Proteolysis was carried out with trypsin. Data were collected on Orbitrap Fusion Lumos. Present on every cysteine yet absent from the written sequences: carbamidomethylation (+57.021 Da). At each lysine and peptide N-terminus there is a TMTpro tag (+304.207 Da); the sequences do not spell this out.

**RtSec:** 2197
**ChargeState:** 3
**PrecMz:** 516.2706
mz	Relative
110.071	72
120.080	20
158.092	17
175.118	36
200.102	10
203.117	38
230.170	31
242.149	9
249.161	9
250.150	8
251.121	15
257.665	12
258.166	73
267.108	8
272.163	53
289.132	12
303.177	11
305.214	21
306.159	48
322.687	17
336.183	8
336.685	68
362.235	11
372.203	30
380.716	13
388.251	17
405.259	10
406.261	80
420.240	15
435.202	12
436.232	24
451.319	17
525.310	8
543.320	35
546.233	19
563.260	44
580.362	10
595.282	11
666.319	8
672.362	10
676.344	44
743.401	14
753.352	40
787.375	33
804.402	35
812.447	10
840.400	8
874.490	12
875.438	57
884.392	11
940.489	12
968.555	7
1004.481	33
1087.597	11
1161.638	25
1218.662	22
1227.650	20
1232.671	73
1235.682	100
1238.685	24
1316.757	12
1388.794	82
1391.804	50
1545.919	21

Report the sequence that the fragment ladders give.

Precursor (3+) at m/z 516.2706: neutral mass 1545.790 Da.

y ions: C-terminus first, starting mass water plus a proton (19.018):
y1 175.118: +156.100 = R
y2 306.159: +131.041 = M
y3 435.202: +129.043 = E
y4 563.260: +128.058 = Q
y5 676.344: +113.084 = L/I
y6 804.402: +128.058 = Q
y7 875.438: +71.036 = A
y8 1004.481: +129.043 = E
Delta (MH+ - last y): 542.32 = a gap consistent with H + T, after taking off the terminal +304.21

Stepping through the b ions from the N-terminus, beginning from a proton (1.007):
b1 406.261: +405.254 = T with the terminal +304.21
b2 543.320: +137.059 = H
b3 672.362: +129.042 = E
b4 743.401: +71.039 = A

The matched peptide reads THEAQIQEMR and has a calculated mass of 1545.789 Da. Note that the steps do not separate L from I.

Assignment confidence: 0.99
Assigned peaks: 110.071 imm. H; 158.092 y1-NH3; 175.118 y1; 200.102 internal AQ; 242.149 internal QI; 267.108 internal HE; 272.163 b2++; 289.132 y2-NH3; 305.214 intact tag; 306.159 y2; 336.685 b3++; 372.203 b4++; 406.261 b1; 435.202 y3; 436.232 b5++; 525.310 b2-H2O; 543.320 b2; 546.233 y4-NH3; 563.260 y4; 672.362 b3; 676.344 y5; 743.401 b4; 787.375 y6-NH3; 804.402 y6; 875.438 y7; 1004.481 y8